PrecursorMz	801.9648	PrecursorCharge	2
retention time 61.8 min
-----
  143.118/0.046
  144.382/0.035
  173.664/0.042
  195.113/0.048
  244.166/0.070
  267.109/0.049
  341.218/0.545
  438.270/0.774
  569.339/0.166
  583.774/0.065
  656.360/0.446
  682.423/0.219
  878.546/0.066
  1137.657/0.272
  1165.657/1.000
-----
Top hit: [Carbamidomethyl]-LRLEIPVTGEPPPK - outside chance, 30%
Measured neutral mass: 1601.915 Da
Fragment ions: 143.118 (a1), 195.113 (internal-PP), 244.166 (y2), 341.218 (y3), 438.270 (y4), 569.339 (b4), 682.423 (b5), 878.546 (b7), 1137.657 (a10), 1165.657 (b10)

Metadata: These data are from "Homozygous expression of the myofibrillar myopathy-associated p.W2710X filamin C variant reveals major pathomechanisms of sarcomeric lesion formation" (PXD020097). Sample: Mus musculus. enzyme=trypsin. The instrument was Q Exactive.